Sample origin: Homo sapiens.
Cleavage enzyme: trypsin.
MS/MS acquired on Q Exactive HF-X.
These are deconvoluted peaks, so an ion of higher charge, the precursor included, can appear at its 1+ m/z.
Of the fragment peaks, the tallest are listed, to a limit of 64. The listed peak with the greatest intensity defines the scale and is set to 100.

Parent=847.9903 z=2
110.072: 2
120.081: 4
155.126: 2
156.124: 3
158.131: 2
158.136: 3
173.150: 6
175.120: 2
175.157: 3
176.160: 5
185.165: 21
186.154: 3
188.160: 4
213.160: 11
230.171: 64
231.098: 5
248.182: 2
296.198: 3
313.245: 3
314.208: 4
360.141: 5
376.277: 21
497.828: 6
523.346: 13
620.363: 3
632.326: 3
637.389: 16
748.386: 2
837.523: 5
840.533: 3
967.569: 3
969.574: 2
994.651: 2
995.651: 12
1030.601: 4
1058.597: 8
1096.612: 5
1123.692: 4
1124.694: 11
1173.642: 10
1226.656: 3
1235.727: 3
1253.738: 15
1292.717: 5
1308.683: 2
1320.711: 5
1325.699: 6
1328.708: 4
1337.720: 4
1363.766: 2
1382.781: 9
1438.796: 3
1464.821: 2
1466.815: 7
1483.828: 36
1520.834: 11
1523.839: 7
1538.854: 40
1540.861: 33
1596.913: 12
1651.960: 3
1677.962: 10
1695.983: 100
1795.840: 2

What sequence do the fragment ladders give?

Precursor m/z 847.9903, charge 2+, neutral mass 1693.966 Da.

y ladder from the C-terminus, baseline water + proton = 19.018:
y1 376.277: +357.259 = K(+229.16)
y2 523.346: +147.069 = F
y3 637.389: +114.043 = N
y4 994.651: +357.262 = K(+229.16)
y5 1123.692: +129.041 = E
Difference between MH+ and the last y ion: 571.28 = an unresolved gap

b series from the N-terminal end, starting value H+ (1.007):
b2 213.160: +212.153 = maybe L/I + V; order not shown
b3 314.208: +101.048 = T
b ion 1058.597: +744.389 = an unresolved gap
What is left from the last b ion to MH+ less water: 618.37 = an unresolved gap

b 314.208 plus y 1123.692 differs from the neutral mass plus two protons by 258.08 = a gap consistent with E + E

So far the sequence reads {212.153}T{258.08}EK[+229.1629]NFK[+229.1629], with masses in place of the unread parts.

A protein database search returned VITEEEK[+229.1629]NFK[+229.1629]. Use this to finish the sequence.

- VI: calculated 212.152, observed 212.153
- EE: calculated 258.085, observed 258.08
The whole peptide comes to 1693.966 Da, against 1693.966 measured.

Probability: 99%
Peaks accounted for: 120.081 = immonium F | 185.165 = a2 | 213.160 = b2 | 230.171 = whole tag | 296.198 = b3-H2O | 314.208 = b3 | 376.277 = y1 | 523.346 = y2 | 620.363 = y3-NH3 | 637.389 = y3 | 994.651 = y4 | 1030.601 = a7 | 1058.597 = b7 | 1123.692 = y5 | 1363.766 = y7-H2O | 1464.821 = y8-H2O